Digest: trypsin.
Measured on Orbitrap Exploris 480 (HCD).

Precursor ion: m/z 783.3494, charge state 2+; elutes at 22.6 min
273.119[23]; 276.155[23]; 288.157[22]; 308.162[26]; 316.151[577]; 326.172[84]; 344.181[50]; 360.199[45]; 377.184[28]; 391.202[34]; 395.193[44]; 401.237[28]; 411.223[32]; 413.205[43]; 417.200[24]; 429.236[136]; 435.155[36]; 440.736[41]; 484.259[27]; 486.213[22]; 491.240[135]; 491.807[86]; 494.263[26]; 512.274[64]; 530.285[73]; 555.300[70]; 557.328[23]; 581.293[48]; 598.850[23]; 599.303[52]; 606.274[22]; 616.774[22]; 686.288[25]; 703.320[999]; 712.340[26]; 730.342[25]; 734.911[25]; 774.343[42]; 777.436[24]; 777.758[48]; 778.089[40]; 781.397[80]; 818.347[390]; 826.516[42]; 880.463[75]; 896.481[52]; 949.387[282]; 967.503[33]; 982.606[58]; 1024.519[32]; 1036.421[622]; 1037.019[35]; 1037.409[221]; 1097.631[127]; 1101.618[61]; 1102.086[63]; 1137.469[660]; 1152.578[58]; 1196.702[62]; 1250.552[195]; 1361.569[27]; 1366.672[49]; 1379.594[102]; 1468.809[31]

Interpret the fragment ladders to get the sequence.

Charge 2+ and m/z 783.3494 put the neutral mass of the precursor at 1564.684 Da.

For the y series, read from the C-terminus and start from water plus a proton (19.018):
y? 360.199: +341.181 = an unassigned stretch
y? 491.240: +131.041 = M
y? 606.274: +115.034 = D
y? 703.320: +97.046 = P
y? 818.347: +115.027 = D
y? 949.387: +131.040 = M
y? 1036.421: +87.034 = S
y? 1137.469: +101.048 = T
y? 1250.552: +113.083 = L/I
y? 1379.594: +129.042 = E
Last y ion to whole peptide (MH+): 186.10 = a gap (could be W, or S + V, in either order)

Start at 1.007 (a proton) and follow the b series from the N-terminus:
b? 316.151: +315.144 = an unassigned stretch
b? 429.236: +113.085 = L/I
b? 530.285: +101.049 = T

These steps get as far as [186.10 Da]ELTSMDPDM[341.181 Da], leaving the gaps open. Each L may be isoleucine.

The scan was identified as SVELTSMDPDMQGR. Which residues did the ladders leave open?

SV accounts for the 186.10 gap (calc. 186.100).
QGR accounts for the 341.181 gap (calc. 341.181).
Its calculated mass is 1564.686 Da, and the precursor gives 1564.684.

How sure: secure
Peak assignments: {"360.199": "y(3)", "491.240": "y(4)", "606.274": "y(5)", "703.320": "y(6)", "818.347": "y(7)", "949.387": "y(8)", "1036.421": "y(9)", "1137.469": "y(10)", "1250.552": "y(11)", "1379.594": "y(12)", "316.151": "b(3)", "429.236": "b(4)", "530.285": "b(5)", "686.288": "y(6)-NH3", "616.774": "y(11)-H2O²⁺", "411.223": "b(4)-H2O", "512.274": "b(5)-H2O", "599.303": "b(6)-H2O", "730.342": "b(7)-H2O", "288.157": "a(3)", "401.237": "a(4)", "774.343": "precursor-H2O²⁺", "326.172": "int(ELT-H2O)", "344.181": "int(ELT)", "435.155": "int(TSMD)"}
Looks chimeric with: GRLNNPEVSGQVDGVLRPALEK, 3+, precursor 783.43. Ions: y(2) 276.155, b(5) 555.300, y(5) 557.328, b(7) 781.397, y(7) 826.516, b(8) 880.463, b(9) 967.503, y(9) 982.606, b(10) 1024.519, y(10) 1097.631, b(11) 1152.578, y(11) 1196.702, b(13) 1366.672, y(14) 1468.809